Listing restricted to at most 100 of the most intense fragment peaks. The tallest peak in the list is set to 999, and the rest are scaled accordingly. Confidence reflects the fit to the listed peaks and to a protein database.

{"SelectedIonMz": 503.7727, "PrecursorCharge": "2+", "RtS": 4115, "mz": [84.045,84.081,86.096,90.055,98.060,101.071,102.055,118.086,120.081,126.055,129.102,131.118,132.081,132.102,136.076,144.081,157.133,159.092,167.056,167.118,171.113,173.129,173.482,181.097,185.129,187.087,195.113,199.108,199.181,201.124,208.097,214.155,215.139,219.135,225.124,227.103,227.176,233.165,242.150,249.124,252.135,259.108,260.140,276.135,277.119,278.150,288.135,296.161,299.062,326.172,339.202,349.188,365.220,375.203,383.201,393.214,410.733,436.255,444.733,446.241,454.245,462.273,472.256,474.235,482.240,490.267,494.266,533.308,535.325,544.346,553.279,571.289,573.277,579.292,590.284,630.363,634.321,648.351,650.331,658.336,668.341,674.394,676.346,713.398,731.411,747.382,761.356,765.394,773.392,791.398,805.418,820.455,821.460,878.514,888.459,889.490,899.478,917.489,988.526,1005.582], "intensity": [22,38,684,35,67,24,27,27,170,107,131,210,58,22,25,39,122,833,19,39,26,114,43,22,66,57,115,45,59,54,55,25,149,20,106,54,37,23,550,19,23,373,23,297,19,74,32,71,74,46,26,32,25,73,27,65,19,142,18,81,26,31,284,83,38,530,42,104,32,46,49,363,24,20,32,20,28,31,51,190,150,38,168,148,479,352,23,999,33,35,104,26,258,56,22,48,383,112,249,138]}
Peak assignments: 90.055 y1 +A | 276.135 y2 +W | 474.235 y4 +PT | 571.289 y5 +P | 668.341 y6 +P | 765.394 y7 +P | 242.150 b2 +LQ | 339.202 b3 +P | 436.255 b4 +P | 533.308 b5 +P | 630.363 b6 +P | 731.411 b7 +T | 917.489 b8 +W | 553.279 y5-18 | 650.331 y6-18 | 747.382 y7-18 | 225.124 b2-17 | 713.398 b7-18 | 899.478 b8-18 | 214.155 a2 | 889.490 a8 | 167.118 internal PP-28 | 171.113 internal PT-28 | 181.097 internal PT-18 | 195.113 internal PP | 199.108 internal PT | 260.140 internal TW-28 | 278.150 internal PPT-18 | 288.135 internal TW | 296.161 internal PPT | 393.214 internal PPPT | 482.240 internal PPTW | 490.267 internal PPPPT | 579.292 internal PPPTW | 676.346 internal PPPPTW | 84.045 Q-17 immonium | 86.096 L/I immonium | 101.071 Q immonium | 159.092 W immonium
Best hit: LQPPPPTWA, 99%
Mods: none
Mass error: +2.5 ppm
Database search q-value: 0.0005
Protein: Semaphorin-4B (SEMA4B, Q9NPR2)
Position in protein: 35-43
Species: Homo sapiens
Neutral mass: 1005.531 Da

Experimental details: Organism of origin: Homo sapiens. Experimental condition: run type: fraction series; strain: SK-N-MC expressing HLA-A*02:01; material: cells; health: Ewing sarcoma; treatment: untreated; extract: HLA class I peptides (bb7.2 immunoprecipitation); fraction: 8. No protease step here; the peptides were measured undigested. Run on Orbitrap Fusion.